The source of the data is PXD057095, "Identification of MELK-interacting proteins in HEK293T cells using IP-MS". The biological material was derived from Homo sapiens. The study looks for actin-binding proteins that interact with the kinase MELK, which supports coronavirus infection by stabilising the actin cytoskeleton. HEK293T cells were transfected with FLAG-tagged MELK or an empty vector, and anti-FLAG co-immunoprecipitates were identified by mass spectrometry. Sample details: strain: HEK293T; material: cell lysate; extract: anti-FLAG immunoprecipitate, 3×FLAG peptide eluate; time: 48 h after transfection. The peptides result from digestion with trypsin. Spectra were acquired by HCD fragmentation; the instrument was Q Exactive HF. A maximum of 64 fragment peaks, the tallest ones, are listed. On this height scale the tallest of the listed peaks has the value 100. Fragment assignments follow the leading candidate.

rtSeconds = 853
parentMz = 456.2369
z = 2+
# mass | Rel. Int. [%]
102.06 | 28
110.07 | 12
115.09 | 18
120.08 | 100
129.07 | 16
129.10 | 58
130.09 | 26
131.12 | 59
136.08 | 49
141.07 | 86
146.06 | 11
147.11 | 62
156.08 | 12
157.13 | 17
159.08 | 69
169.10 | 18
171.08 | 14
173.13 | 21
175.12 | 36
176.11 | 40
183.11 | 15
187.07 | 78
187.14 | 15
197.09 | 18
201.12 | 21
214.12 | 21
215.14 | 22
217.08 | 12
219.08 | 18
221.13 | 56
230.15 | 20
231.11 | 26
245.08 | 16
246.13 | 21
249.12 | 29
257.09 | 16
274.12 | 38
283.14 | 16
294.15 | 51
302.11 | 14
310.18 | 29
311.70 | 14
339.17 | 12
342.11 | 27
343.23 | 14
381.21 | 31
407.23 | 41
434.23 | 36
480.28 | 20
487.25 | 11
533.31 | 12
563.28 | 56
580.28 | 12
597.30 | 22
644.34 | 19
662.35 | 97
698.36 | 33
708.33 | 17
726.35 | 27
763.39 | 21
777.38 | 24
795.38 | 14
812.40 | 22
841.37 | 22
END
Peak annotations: {"y1": 147.11, "y2": 310.18, "y3": 381.21, "y4": 480.28, "y6": 698.36, "y7": 812.40, "b2": 214.12, "y1-H2O": 129.10, "y1-NH3": 130.09, "b2-NH3": 197.09, "b3-H2O": 283.14, "Imm-Y": 136.08}
Best hit: VNSMVAYK
Probability correct: 99%
Could also be: none found
Modifications: none; Molecular formula: C40H66N10O12S; Theoretical neutral mass: 910.4582 Da; Precursor mass error: +1.1 ppm; Explained intensity: 20%; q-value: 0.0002; Source protein: Mitotic spindle assembly checkpoint protein MAD2A (MAD2L1, Q13257); Protein's organism: Homo sapiens; Measured neutral mass: 910.459 Da; Stretches of unproven order: S3-M4